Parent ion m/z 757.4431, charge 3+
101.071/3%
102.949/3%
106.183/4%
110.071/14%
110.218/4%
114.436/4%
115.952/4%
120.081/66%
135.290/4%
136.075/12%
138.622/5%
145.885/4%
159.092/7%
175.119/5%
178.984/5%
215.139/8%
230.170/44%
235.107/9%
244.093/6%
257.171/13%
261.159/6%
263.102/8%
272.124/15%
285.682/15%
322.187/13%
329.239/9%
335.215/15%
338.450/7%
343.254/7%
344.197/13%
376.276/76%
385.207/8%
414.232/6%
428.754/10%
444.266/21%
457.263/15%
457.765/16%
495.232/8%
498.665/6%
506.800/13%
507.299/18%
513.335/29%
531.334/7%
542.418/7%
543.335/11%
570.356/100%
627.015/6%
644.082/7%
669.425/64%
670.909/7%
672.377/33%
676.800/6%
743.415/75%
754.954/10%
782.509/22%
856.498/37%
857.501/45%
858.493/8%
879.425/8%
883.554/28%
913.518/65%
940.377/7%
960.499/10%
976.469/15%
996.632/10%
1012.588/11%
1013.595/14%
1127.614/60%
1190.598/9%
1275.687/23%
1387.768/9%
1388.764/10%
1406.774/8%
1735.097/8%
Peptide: [+229.1629]-VDVEALGVDFLTIVGHK[+229.1629], high, 99%
Modifications: a TMT 6/10/11-plex tag on the N-terminus and a TMT 6/10/11-plex tag on K17
Elemental formula: C99[13C]8H174N22[15N]2O29
Theoretical neutral mass: 2269.3088 Da
Source protein: Selenocysteine lyase (SCLY, A0ABI7X0A7)
Residues: 234-250
Neutral mass: 2269.307 Da
Assigned peaks: 110.071 -> H immonium, 120.081 -> F immonium, 215.139 -> internal LT, 230.170 -> whole tag, 235.107 -> internal DF-CO, 257.171 -> y2++, 261.159 -> internal FL, 263.102 -> internal DF, 272.124 -> internal GVD, 285.682 -> y3++, 329.239 -> b1, 335.215 -> y4++, 376.276 -> y1, 385.207 -> internal LGVD, 444.266 -> b2, 513.335 -> y2, 543.335 -> b3, 570.356 -> y3, 669.425 -> y4, 672.377 -> b4, 743.415 -> b5, 782.509 -> y5, 856.498 -> b6, 883.554 -> y6, 913.518 -> b7, 996.632 -> y7, 1012.588 -> b8, 1013.595 -> b8 13C, 1127.614 -> b9, 1387.768 -> b11, 1388.764 -> b11 13C

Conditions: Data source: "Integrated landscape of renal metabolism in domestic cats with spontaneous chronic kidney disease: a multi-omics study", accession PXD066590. organism=Felis catus. Recorded for this sample: material: kidney medulla. Proteolysis was carried out with trypsin. The measurements were made on Orbitrap Fusion Lumos.